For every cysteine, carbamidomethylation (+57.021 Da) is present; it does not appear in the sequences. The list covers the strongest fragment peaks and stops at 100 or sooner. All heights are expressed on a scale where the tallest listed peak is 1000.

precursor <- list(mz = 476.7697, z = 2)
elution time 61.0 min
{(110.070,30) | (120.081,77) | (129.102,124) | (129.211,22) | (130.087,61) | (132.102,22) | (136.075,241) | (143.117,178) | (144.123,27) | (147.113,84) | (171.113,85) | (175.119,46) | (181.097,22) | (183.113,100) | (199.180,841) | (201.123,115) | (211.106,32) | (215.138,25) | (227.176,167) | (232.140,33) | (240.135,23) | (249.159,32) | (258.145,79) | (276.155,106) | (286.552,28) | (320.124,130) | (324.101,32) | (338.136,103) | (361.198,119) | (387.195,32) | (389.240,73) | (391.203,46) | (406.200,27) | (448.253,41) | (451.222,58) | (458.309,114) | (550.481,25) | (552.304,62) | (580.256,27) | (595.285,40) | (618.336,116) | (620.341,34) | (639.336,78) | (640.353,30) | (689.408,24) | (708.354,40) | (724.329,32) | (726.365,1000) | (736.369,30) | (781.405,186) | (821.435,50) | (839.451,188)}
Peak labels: y1 +K (147.113); y2 +E (276.155); y3 +L (389.240); y4 +Y (552.304); y5 +S (639.336); y6 +S (726.365); y7 +L (839.451); b2 +LL (227.176); y1-H2O (129.102); y1-NH3 (130.087); y2-H2O (258.145); y6-H2O (708.354); y7-H2O (821.435); a2 (199.180); int LS-H2O (183.113); int LS (201.123); int SSY-H2O (320.124); int SSY (338.136); int YLE (406.200); int LSSY (451.222); imm. Y (136.075)
Candidate sequences:
1) LLSSYLEK 0.99
Mods: none
Formula: C44H73N9O14
Share of listed intensity explained: 70%
Backbone bonds with an ion: 7 of 7
Source protein: Thymidylate kinase (Dtymk, A0A8C2QBX0)
Residues: 52-59

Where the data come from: Sample species: Cricetulus griseus. Sample conditions: strain: CHO-K1 (monoclonal antibody producing); material: cells; medium: SFM-II; treatment: 37 °C (no shift). The protein sample was treated with trypsin for digestion. Spectra were acquired by HCD fragmentation; the instrument was Orbitrap Eclipse.